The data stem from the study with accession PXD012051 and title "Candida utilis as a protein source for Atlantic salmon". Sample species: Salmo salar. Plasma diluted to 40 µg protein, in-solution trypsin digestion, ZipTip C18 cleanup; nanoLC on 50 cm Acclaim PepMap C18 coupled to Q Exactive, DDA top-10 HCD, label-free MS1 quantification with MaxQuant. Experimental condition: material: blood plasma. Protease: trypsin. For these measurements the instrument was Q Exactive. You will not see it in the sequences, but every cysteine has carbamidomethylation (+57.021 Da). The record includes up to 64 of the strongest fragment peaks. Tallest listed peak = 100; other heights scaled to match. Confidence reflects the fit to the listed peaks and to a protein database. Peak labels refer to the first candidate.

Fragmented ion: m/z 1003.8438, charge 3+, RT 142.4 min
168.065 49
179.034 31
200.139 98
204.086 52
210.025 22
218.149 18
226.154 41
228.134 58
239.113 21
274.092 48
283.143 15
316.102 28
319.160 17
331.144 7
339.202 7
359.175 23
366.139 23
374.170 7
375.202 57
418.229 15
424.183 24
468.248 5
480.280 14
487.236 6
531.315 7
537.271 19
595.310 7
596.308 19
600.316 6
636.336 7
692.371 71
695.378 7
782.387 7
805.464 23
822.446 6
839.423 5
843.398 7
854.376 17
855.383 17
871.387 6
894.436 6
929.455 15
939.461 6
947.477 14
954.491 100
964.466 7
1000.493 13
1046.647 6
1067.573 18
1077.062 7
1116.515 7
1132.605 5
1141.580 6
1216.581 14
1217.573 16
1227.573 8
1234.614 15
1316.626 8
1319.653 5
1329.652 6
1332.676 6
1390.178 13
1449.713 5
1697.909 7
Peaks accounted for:
- y3, 319.160
- y4, 418.229
- y5, 531.315
- y8, 954.491
- y9, 1067.573
- y12++, 692.371
- b2, 228.134
- b3, 359.175
- b4, 487.236
- b5, 600.316
- b8, 843.398
- b11, 1141.580
- y7-H2O, 839.423
- b9-NH3, 939.461
- a2, 200.139
- int QIP, 339.202
- int PYY, 424.183
- int IPYY, 537.271
- int PYYLV, 636.336
Interpretation: NLMQIDAGLGQVVATDTSQIPYYLVGDK
Reliability: 90%
Modifications: none; Chemical formula: C133H213N33O44S; Mass error: -2.3 ppm; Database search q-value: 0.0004; Precursor neutral mass: 3008.510 Da